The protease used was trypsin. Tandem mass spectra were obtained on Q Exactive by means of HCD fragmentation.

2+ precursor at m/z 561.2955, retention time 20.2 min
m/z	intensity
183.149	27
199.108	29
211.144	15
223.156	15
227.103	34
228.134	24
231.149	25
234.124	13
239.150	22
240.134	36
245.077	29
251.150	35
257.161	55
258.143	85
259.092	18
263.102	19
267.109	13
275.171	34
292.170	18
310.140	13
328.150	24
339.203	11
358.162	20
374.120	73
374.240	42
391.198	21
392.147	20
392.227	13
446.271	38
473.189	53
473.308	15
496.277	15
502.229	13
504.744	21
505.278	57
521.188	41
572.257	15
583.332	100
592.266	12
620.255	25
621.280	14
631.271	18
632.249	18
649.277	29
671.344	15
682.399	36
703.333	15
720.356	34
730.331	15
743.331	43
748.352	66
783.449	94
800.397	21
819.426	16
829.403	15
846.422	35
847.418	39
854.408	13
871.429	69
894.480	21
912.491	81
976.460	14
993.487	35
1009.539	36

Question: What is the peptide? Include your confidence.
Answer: KFDEEVVQK (0.99)

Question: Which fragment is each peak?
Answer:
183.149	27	?
199.108	29	?
211.144	15	?
223.156	15	?
227.103	34	?
228.134	24	?
231.149	25	?
234.124	13	?
239.150	22	?
240.134	36	?
245.077	29	?
251.150	35	?
257.161	55	y_2-H2O
258.143	85	y_2-NH3
259.092	18	?
263.102	19	?
267.109	13	?
275.171	34	y_2
292.170	18	?
310.140	13	?
328.150	24	?
339.203	11	?
358.162	20	internal-EEV
374.120	73	internal-DEE
374.240	42	y_3
391.198	21	b_3
392.147	20	internal-FDE
392.227	13	?
446.271	38	?
473.189	53	internal-DEEV
473.308	15	y_4
496.277	15	?
502.229	13	b_4-H2O
504.744	21	?
505.278	57	?
521.188	41	internal-FDEE
572.257	15	?
583.332	100	?
592.266	12	?
620.255	25	?
621.280	14	?
631.271	18	b_5-H2O
632.249	18	b_5-NH3
649.277	29	b_5
671.344	15	?
682.399	36	?
703.333	15	?
720.356	34	a_6
730.331	15	?
743.331	43	?
748.352	66	b_6
783.449	94	?
800.397	21	?
819.426	16	a_7
829.403	15	b_7-H2O
846.422	35	y_7
847.418	39	b_7
854.408	13	?
871.429	69	?
894.480	21	?
912.491	81	?
976.460	14	y_8-NH3
993.487	35	y_8
1009.539	36	?

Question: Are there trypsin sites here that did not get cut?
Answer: It contains 1, located after K1.

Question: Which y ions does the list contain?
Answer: y2, y3, y4, y7 and y8.

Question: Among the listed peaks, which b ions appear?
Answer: b3, b5, b6 and b7.